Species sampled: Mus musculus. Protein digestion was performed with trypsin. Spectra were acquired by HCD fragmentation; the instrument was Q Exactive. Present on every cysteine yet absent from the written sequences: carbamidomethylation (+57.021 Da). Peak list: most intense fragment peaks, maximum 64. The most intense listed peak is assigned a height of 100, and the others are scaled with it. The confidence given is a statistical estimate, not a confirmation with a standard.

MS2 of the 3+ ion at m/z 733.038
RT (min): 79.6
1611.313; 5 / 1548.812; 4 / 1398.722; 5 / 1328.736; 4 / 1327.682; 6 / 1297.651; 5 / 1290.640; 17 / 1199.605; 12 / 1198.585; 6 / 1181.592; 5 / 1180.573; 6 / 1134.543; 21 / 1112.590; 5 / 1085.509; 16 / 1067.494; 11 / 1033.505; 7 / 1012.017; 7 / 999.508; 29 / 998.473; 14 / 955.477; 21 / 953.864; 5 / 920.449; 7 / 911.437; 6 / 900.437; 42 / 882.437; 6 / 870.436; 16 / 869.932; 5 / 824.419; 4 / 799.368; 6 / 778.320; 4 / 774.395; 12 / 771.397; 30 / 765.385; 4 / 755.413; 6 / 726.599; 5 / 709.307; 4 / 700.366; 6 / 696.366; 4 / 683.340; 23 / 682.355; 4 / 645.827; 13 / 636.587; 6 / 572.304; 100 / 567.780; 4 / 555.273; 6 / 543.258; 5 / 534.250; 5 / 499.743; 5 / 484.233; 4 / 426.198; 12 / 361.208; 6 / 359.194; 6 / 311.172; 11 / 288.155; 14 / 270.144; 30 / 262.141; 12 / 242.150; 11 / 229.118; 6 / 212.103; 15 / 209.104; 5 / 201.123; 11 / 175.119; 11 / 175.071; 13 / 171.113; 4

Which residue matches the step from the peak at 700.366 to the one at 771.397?
The gap comes to 71.031. The residue that fits is alanine (A), residue mass 71.037.

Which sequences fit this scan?
SSLATMAHAQSLVEAQPNVDK
Reliability: very high, 99%
Alternative assignments: none

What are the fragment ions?
175.071 b2; 201.123 internal SL; 209.104 internal AH; 212.103 internal PN; 229.118 internal VE; 262.141 y2; 270.144 b3-18; 288.155 b3; 311.172 internal PNV; 359.194 b4; 361.208 y3; 426.198 internal EAQP; 499.743 b10^2+; 534.250 b11-18^2+; 543.258 b11^2+; 555.273 y5-17; 572.304 y5; 682.355 y6-18; 683.340 y6-17; 700.366 y6; 771.397 y7; 799.368 b8; 882.437 y8-18; 900.437 y8; 911.437 y17-17^2+; 955.477 y18^2+; 998.473 b10; 999.508 y9; 1012.017 y19^2+; 1067.494 b11-18; 1085.509 b11; 1112.590 y10; 1180.573 b12-18; 1198.585 b12; 1297.651 b13; 1327.682 y12; 1398.722 y13

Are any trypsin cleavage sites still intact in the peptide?
No missed cleavages.